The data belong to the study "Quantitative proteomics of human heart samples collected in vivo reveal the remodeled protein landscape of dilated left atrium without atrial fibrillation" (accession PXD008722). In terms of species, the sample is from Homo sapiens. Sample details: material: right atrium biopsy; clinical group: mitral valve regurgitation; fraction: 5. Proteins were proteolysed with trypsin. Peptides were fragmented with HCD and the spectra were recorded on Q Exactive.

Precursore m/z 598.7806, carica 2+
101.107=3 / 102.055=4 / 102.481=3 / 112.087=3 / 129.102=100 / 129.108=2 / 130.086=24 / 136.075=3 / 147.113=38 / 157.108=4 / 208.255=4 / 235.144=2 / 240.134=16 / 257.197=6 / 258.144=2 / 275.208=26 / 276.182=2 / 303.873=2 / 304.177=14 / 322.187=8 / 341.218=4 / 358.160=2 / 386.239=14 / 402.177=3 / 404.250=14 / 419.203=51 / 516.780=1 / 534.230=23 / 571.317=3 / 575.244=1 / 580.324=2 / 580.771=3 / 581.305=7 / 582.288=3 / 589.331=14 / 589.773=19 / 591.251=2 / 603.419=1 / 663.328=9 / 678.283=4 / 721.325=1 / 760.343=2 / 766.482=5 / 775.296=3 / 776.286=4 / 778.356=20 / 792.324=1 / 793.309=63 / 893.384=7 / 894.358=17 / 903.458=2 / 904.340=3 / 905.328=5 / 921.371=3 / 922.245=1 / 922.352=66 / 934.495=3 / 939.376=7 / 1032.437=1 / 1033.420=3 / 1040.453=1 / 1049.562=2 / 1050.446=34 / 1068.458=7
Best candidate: RFN(+0.98)DGSDEKK
How sure: 99%
Modified residues: deamidation on N3; Calculated mass: 1195.5469 Da; Precursor mass error: -0.2 ppm; From protein: ATP synthase F(1) complex subunit alpha, mitochondrial (ATP5F1A, P25705); Taxon: Homo sapiens; Observed mass: 1195.547 Da; Stretches of unproven order: none
Annotated peaks: imm K 101.107 | imm E 102.055 | imm R-NH3 112.087 | y1-H2O 129.102 | y1-NH3 130.086 | y1 147.113 | int(EK-H2O) 240.134 | y2-H2O 257.197 | int(EK) 258.144 | y2 275.208 | a2 276.182 | b2 304.177 | y3-H2O 386.239 | b3-NH3 402.177 | y3 404.250 | b3 419.203 | b4 534.230 | precursor-H2O++ 589.773 | b5 591.251 | y6 663.328 | b6 678.283 | y7-H2O 760.343 | b7-H2O 775.296 | b7-NH3 776.286 | y7 778.356 | b7 793.309 | y8 893.384 | a8 894.358 | b8-H2O 904.340 | b8-NH3 905.328 | b8 922.352 | b9-H2O 1032.437 | b9-NH3 1033.420 | y9 1040.453 | b9 1050.446